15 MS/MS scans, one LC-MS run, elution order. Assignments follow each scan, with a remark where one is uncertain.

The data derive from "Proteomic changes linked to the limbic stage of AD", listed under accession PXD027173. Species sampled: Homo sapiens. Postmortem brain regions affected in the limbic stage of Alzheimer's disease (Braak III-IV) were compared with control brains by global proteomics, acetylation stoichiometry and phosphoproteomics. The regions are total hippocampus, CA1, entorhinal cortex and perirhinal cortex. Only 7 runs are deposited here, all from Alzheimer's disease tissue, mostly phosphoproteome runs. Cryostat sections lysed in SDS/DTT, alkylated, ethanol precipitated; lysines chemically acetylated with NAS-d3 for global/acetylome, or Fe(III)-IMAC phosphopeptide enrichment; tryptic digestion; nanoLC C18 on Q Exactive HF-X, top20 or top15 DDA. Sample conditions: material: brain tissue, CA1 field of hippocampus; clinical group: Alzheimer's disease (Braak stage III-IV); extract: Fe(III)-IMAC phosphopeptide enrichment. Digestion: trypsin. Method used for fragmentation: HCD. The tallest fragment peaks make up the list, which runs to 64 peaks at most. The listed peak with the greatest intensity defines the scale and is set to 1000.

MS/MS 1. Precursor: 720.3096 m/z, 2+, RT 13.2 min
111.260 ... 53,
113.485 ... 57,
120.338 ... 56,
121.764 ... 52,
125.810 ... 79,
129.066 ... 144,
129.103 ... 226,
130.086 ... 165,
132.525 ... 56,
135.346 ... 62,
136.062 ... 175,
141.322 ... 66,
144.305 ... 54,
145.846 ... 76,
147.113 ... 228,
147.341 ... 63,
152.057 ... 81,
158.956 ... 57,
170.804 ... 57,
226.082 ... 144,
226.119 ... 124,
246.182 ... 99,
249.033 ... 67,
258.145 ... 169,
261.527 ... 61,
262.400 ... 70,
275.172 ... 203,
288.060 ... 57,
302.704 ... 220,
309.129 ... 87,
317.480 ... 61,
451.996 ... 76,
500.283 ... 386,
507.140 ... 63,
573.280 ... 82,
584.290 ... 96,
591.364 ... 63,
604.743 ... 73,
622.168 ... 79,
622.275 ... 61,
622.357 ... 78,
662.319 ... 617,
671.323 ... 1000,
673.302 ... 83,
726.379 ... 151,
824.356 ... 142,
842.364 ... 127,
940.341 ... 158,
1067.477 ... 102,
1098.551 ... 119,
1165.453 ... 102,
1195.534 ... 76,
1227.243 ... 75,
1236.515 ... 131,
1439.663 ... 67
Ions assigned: 129.103 y1-H2O+; 130.086 y1-NH3+; 147.113 y1+; 226.119 internal-PQ; 258.145 y2-NH3+; 275.172 y2+; 500.283 y4+; 584.290 y10-H3PO4++; 671.323 prec-H3PO4++; 726.379 y6+; 842.364 b8-H3PO4+; 940.341 b8+; 1067.477 b10-H3PO4+; 1098.551 y9+; 1165.453 b10+; 1195.534 b11-H3PO4+
Likeliest peptide: SSS(ph)SERPEPQQK
Reliability: 0.70
Next best: S(ph)SSSERPEPQQK, probability 0.10; SSSS(ph)ERPEPQQK, probability 0.10; SS(ph)SSERPEPQQK, probability 0.10
The doubt is over which residue is modified.
Organism: Homo sapiens

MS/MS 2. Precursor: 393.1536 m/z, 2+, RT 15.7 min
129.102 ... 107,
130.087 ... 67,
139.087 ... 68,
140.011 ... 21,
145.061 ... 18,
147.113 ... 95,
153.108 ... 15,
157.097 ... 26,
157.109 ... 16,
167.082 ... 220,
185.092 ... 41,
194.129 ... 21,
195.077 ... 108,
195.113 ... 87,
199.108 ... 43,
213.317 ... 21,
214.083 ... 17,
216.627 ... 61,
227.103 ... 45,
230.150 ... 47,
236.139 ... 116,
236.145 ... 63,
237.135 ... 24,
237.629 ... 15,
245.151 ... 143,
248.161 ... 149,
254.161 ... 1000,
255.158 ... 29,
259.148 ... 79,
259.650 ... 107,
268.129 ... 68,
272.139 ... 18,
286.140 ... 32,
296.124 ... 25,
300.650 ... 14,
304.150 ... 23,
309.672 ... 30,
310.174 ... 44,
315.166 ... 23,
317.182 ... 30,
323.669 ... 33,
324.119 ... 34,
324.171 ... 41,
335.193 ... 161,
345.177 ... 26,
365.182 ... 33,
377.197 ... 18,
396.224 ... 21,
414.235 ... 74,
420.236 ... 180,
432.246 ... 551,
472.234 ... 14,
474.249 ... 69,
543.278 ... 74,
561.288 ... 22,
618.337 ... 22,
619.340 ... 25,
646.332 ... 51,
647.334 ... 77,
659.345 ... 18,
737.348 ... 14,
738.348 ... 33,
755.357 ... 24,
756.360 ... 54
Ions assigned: 145.061 b2+; 157.109 y1-H2O+; 214.083 b3-H3PO4+; 237.629 y4++; 272.139 y5-H3PO4++; 300.650 y6-H3PO4++; 377.197 y3+; 474.249 y4+; 543.278 y5-H3PO4+
Likeliest peptide: SGS(ph)PMAR
Reliability: 0.90
Modified residues: phosphorylation on S3; Cleavages seen: 3 of 6; Organism: Homo sapiens

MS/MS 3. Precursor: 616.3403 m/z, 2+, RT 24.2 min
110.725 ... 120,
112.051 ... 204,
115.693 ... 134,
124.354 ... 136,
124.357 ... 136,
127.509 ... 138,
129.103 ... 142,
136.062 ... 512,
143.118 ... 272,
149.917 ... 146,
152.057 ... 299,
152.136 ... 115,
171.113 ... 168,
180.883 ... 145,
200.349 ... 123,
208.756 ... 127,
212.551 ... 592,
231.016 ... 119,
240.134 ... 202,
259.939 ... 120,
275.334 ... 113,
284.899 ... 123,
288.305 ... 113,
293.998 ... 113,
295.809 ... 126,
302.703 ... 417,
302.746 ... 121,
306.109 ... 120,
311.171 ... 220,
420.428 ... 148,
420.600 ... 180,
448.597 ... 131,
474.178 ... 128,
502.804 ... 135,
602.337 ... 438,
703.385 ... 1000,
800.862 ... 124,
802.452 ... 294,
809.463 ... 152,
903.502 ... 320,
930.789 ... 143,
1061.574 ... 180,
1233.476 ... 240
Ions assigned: 143.118 a2+; 171.113 b2+; 240.134 b3-H2O+; 311.171 b4-H2O+; 602.337 y6+; 703.385 y7+; 802.452 y8+; 903.502 y9+; 1061.574 y11+
Likeliest peptide: GLSATVTGGQKGR
Reliability: 0.90
Modified residues: none; Cleavages seen: 5 of 12; Organism: Homo sapiens

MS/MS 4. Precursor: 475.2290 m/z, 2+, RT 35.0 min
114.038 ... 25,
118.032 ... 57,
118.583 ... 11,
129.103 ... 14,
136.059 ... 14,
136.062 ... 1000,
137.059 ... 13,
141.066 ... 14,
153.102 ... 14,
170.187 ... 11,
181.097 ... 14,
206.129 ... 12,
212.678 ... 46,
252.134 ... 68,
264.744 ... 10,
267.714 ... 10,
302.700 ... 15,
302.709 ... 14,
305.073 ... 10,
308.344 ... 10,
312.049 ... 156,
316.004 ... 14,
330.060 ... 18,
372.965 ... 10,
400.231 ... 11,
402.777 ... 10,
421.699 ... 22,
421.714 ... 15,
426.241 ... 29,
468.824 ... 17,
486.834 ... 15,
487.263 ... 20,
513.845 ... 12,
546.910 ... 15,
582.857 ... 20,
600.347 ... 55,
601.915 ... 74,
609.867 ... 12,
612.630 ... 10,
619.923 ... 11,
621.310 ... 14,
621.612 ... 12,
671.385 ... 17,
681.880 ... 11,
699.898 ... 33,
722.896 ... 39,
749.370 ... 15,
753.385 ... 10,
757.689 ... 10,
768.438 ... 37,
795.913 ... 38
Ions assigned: 181.097 b2-H3PO4+; 252.134 b3-H3PO4+; 400.231 y3+; 426.241 prec-H3PO4++; 487.263 y4+; 600.347 y5+; 671.385 y6+; 768.438 y7+
Likeliest peptide: T(ph)PALSPQR
Reliability: 0.90
Modified residues: phosphorylation on T1; Cleavages seen: 5 of 7

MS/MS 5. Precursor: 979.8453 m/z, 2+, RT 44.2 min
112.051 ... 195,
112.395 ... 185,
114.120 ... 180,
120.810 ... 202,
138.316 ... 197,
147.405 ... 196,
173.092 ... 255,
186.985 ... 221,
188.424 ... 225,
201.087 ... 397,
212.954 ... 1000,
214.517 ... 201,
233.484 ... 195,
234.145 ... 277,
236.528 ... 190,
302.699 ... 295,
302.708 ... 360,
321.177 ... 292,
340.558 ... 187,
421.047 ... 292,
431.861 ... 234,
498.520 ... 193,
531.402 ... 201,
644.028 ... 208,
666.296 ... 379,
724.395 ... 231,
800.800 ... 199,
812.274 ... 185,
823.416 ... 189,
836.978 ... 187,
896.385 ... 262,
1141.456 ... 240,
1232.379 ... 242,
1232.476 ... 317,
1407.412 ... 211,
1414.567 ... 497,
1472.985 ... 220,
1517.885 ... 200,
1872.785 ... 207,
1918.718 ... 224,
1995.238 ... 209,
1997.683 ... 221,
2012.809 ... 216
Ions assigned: 173.092 a2+; 201.087 b2+; 234.145 y2+; 321.177 y3+; 666.296 y6+; 896.385 y8+
Likeliest peptide: AESC(cam)GS(ph)FDETESEESSK
Reliability: 0.65
Next best: AES(ph)C(cam)GSFDETESEESSK, probability 0.20
The doubt is over which residue is modified.
Organism: Homo sapiens

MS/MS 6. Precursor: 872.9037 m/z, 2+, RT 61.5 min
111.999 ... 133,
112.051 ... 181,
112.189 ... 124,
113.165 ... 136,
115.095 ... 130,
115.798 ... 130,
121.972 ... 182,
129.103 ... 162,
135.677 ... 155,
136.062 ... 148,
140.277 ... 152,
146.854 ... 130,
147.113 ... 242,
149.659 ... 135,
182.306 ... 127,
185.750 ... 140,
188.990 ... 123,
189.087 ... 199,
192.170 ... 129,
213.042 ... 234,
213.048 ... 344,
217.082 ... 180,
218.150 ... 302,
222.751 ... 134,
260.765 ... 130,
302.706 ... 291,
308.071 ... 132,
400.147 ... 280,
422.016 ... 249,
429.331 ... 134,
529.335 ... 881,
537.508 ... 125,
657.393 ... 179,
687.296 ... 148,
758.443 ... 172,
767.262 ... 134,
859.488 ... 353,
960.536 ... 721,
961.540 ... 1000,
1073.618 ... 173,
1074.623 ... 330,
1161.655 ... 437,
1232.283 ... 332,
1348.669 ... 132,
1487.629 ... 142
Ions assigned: 129.103 y1-H2O+; 147.113 y1+; 189.087 a2+; 217.082 b2+; 218.150 y2+; 400.147 b4-H3PO4+; 529.335 y5+; 657.393 y6+; 687.296 b7-H3PO4+; 758.443 y7+; 767.262 b7-H2O+; 859.488 y8+; 960.536 y9+; 1073.618 y10+
Likeliest peptide: SES(ph)NSSITTTQPTIAK
Reliability: 0.40
Next best: SESNS(ph)SITTTQPTIAK, probability 0.40; SESNSS(ph)ITTTQPTIAK, probability 0.15
The doubt is over which residue is modified.
Organism: Homo sapiens

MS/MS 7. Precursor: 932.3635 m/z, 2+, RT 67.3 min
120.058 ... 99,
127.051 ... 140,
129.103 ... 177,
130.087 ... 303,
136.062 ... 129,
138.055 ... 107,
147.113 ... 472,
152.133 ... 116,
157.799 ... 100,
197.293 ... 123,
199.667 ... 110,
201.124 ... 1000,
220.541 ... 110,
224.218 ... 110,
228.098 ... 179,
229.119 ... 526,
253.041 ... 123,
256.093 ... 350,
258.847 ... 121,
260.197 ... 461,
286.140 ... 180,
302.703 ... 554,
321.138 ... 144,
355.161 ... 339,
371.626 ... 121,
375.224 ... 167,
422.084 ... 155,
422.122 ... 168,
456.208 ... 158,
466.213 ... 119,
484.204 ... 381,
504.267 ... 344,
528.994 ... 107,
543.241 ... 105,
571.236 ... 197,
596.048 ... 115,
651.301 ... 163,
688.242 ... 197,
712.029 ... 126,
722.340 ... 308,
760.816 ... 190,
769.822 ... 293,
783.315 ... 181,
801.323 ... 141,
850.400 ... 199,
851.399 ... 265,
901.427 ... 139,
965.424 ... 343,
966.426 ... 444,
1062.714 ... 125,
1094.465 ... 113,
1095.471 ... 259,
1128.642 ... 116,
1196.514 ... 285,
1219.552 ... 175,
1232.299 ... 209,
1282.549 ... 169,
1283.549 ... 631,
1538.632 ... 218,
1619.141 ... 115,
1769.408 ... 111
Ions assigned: 129.103 y1-H2O+; 130.087 y1-NH3+; 147.113 y1+; 201.124 a2+; 229.119 b2+; 260.197 y2+; 286.140 b3+; 355.161 b4-H3PO4+; 375.224 y3+; 484.204 b5-H3PO4+; 504.267 y4+; 571.236 b6-H3PO4+; 651.301 y5+; 722.340 y6+; 801.323 b8-H3PO4+; 850.400 y7+; 901.427 y8-CH4SO+; 965.424 y8+; 1094.465 y9+; 1282.549 y11+
Likeliest peptide: DIGS(ph)ESTEDQAM(ox)EDIK
Reliability: 0.95
Modified residues: phosphorylation on S4 and oxidation on M12; Cleavages seen: 12 of 15; Organism: Bos taurus

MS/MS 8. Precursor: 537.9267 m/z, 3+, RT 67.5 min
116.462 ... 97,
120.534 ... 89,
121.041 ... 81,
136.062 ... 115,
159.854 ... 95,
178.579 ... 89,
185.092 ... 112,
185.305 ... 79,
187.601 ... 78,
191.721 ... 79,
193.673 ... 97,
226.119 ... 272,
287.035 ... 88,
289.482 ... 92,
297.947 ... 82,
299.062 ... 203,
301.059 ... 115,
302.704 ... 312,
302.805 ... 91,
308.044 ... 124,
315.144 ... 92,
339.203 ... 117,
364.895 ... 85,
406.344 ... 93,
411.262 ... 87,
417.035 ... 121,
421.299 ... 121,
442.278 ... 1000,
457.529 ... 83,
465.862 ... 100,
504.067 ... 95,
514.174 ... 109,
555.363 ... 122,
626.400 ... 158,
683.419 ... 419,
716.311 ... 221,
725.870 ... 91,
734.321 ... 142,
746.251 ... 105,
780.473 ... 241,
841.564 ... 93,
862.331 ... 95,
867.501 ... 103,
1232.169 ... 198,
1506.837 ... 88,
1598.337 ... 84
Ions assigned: 226.119 internal-PGA; 339.203 internal-PGAL; 442.278 y4+; 555.363 y5+; 626.400 y6+; 683.419 y7+; 734.321 b8-H3PO4+; 780.473 y8+; 867.501 y9+
Likeliest peptide: GSHGQT(ph)PSPGALPLGR
Reliability: 0.75
Next best: GS(ph)HGQTPSPGALPLGR, probability 0.10; GSHGQTPS(ph)PGALPLGR, probability 0.05
The doubt is over which residue is modified.
Organism: Homo sapiens

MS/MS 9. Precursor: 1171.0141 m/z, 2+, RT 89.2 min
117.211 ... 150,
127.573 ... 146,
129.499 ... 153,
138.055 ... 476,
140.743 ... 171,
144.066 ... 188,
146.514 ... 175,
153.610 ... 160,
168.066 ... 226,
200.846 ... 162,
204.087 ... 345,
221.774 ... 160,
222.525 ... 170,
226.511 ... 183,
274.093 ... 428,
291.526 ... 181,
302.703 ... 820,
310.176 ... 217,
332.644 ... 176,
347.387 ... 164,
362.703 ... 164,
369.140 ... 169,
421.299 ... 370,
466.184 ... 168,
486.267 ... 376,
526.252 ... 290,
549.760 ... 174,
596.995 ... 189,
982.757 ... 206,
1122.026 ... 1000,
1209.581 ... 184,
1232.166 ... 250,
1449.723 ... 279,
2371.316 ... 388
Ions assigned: 310.176 y2+; 526.252 y4+; 1122.026 prec-H3PO4++; 1449.723 y12+
Likeliest peptide: DGSPEAPAS(ph)PEREEVALSEYK
Reliability: 0.35
Next best: DGS(ph)PEAPASPEREEVALSEYK, probability 0.25; something else, probability 0.40
The doubt is over which residue is modified.

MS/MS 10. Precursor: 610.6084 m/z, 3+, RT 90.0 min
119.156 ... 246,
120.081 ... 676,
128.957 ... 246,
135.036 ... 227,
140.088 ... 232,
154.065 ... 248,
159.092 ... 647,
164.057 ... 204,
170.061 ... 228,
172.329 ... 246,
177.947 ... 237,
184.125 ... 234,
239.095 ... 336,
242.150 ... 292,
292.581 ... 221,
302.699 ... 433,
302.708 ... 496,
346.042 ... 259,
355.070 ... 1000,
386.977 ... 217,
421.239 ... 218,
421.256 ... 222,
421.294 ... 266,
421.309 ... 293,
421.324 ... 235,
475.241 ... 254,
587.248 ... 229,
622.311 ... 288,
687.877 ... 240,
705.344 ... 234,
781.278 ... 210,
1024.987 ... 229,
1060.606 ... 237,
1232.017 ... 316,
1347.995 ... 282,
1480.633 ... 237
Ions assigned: 120.081 Imm-F; 242.150 b2+; 475.241 y3+; 622.311 y4+
Likeliest peptide: IQS(ph)PTEETEIFYHR
Reliability: 0.55
Next best: something else, probability 0.45

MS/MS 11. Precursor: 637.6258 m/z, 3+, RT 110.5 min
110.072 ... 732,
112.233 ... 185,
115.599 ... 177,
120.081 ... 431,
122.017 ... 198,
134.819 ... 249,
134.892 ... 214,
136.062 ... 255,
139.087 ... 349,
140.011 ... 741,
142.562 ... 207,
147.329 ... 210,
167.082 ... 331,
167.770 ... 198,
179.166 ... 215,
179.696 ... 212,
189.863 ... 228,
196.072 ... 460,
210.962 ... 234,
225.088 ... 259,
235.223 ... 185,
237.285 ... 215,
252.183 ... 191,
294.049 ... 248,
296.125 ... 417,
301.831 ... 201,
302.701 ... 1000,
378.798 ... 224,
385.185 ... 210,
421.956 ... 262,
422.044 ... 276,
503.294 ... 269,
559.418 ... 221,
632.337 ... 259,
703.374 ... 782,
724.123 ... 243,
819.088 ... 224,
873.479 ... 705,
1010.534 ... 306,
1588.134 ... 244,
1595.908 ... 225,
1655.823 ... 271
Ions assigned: 110.072 Imm-H; 294.049 b3-H2O+; 503.294 y4+; 632.337 y5+; 703.374 y6+; 873.479 y8+; 1010.534 y9+
Likeliest peptide: GSS(ph)PESYIHGIAESQLR
Reliability: 0.65
Next best: GS(ph)SPESYIHGIAESQLR, probability 0.15; GSSPESY(ph)IHGIAESQLR, probability 0.05; GSSPES(ph)YIHGIAESQLR, probability 0.05
The doubt is over which residue is modified.
Organism: Homo sapiens

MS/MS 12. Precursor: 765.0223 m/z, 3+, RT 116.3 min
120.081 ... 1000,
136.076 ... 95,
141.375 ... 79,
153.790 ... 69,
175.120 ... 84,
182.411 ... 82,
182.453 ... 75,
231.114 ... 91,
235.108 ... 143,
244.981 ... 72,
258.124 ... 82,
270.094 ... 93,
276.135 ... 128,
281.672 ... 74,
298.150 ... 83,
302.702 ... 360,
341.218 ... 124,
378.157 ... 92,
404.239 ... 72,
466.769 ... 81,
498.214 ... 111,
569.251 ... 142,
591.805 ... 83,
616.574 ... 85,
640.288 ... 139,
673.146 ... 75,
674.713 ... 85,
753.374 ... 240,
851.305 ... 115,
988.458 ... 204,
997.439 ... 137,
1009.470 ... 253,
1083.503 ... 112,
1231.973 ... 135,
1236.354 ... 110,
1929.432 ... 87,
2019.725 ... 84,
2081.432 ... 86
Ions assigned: 120.081 Imm-F; 136.076 Imm-Y; 175.120 y1+; 235.108 internal-FS; 258.124 b3-H2O+; 276.135 b3+; 498.214 y3+; 569.251 y4+; 640.288 y5+; 753.374 y6+; 997.439 y8+; 1009.470 y16++
Likeliest peptide: GAFSEEYKRLDEDLAAYC(cam)R
Reliability: 0.90
Modified residues: carbamidomethylation on C18; Cleavages seen: 7 of 18; Organism: Homo sapiens

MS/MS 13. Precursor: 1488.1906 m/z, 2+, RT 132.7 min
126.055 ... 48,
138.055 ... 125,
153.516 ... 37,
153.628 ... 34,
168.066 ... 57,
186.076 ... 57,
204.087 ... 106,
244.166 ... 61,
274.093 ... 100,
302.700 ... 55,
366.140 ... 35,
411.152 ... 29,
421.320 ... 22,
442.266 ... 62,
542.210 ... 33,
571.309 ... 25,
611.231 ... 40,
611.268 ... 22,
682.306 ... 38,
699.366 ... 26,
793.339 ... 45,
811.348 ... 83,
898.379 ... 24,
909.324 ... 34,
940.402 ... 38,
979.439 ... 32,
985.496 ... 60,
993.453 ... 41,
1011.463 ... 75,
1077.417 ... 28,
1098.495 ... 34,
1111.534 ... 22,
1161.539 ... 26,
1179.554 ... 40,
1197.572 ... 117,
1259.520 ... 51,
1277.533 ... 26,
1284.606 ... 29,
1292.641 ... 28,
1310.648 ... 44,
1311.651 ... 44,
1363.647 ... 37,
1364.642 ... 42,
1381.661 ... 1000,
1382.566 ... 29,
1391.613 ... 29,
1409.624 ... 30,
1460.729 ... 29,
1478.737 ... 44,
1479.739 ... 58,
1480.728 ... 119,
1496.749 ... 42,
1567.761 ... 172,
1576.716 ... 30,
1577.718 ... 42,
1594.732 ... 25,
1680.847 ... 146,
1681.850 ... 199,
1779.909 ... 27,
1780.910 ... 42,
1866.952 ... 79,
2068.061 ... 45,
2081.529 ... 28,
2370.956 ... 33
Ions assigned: 244.166 y2+; 442.266 y4+; 542.210 internal-PEDAE; 571.309 y5+; 611.268 b6-H3PO4+; 682.306 b7-H3PO4+; 699.366 y6+; 811.348 b8-H3PO4+; 898.379 b9-H3PO4+; 909.324 b8+; 985.496 y9+; 1011.463 b10-H3PO4+; 1098.495 b11-H3PO4+; 1197.572 y11+; 1277.533 b12-H2O+; 1284.606 y12+; 1310.648 b13-H3PO4+; 1311.651 b13-H3PO4+ 13C; 1363.647 y13-H2O+; 1364.642 y13-NH3+; 1381.661 y13+; 1480.728 y14+; 1496.749 b15-H3PO4+; 1567.761 y15+; 1576.716 b15-H2O+; 1577.718 b15-H2O+ 13C; 1594.732 b15+; 1680.847 y16+; 1681.850 y16+ 13C; 1779.909 y17+; 1780.910 y17+ 13C; 1866.952 y18+
Likeliest peptide: SLS(ph)PEDAESLSVLSVPSPDTANQEPTPK
Reliability: 0.50
Next best: S(ph)LSPEDAESLSVLSVPSPDTANQEPTPK, probability 0.50
The doubt is over which residue is modified.
Organism: Homo sapiens

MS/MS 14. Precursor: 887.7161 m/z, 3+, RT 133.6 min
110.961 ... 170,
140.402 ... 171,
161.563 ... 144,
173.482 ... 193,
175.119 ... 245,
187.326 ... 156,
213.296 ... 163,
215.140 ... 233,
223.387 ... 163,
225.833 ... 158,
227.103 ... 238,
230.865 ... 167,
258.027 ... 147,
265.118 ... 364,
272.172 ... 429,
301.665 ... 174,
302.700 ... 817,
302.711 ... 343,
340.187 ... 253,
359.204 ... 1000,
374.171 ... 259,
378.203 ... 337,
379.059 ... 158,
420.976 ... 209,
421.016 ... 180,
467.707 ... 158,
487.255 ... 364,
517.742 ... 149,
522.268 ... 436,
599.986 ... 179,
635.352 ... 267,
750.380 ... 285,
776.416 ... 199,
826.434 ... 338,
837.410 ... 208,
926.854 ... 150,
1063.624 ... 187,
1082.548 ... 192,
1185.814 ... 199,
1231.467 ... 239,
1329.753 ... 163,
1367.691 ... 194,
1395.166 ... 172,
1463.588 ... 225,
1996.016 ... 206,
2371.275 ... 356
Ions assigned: 175.119 y1+; 272.172 y2+; 340.187 internal-PEL; 359.204 y3+; 374.171 b3+; 487.255 b4+; 522.268 y4+; 635.352 y5+; 750.380 y6+; 826.434 b7+; 837.410 y7+; 1082.548 b9+
Likeliest peptide: FPELPEIQQTS(ph)EDDDSDLYSPR
Reliability: 0.80
Next best: FPELPEIQQT(ph)SEDDDSDLYSPR, probability 0.15
The doubt is over which residue is modified.
Organism: Homo sapiens

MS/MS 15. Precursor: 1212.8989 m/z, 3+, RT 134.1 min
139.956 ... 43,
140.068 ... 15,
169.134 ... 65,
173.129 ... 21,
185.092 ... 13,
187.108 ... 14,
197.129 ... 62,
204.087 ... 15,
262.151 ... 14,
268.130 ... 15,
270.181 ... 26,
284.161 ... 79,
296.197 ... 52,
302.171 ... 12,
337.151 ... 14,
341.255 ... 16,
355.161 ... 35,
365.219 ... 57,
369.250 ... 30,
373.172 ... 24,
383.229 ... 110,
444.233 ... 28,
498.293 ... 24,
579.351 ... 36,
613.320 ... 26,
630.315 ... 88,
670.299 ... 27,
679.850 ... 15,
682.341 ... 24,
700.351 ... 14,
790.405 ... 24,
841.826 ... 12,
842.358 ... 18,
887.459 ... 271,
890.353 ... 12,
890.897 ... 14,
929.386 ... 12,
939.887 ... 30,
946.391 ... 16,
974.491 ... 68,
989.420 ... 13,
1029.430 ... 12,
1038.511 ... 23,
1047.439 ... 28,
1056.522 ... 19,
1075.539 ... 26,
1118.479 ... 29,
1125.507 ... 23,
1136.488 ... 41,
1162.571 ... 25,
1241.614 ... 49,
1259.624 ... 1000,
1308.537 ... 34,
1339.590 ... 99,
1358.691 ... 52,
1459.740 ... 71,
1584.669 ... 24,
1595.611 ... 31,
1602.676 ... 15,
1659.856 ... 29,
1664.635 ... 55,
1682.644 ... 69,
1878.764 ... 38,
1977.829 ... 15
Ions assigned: 169.134 internal-PV-CO; 185.092 internal-SP; 187.108 internal-VS; 197.129 internal-PV; 262.151 y2+; 270.181 b3+; 284.161 internal-SPV; 296.197 internal-PVV; 302.171 internal-SLT; 341.255 a4+; 369.250 b4+; 373.172 internal-PSTS; 383.229 internal-SPVV; 444.233 y9++; 498.293 b5+; 613.320 b6+; 630.315 y13++; 679.850 y14++; 682.341 b7-H2O+; 700.351 b7+; 790.405 y8+; 887.459 y9+; 946.391 b9-H2O+; 974.491 y10+; 1038.511 b11-H3PO4+; 1047.439 b10-H2O+; 1075.539 y11+; 1118.479 b11-H2O+; 1136.488 b11+; 1162.571 y12+; 1241.614 y13-H2O+; 1259.624 y13+; 1308.537 b13+; 1358.691 y14+; 1459.740 y15+; 1584.669 b17-H3PO4+; 1595.611 b16+; 1659.856 y17+; 1664.635 b17-H2O+; 1682.644 b17+; 1878.764 b19+; 1977.829 b20+
Likeliest peptide: VGLVEDSPS(ph)TAGDGDDSPVVSLTVPSTSPPSSSGLSR
Reliability: 0.60
Next best: VGLVEDS(ph)PSTAGDGDDSPVVSLTVPSTSPPSSSGLSR, probability 0.35
The doubt is over which residue is modified.
Organism: Homo sapiens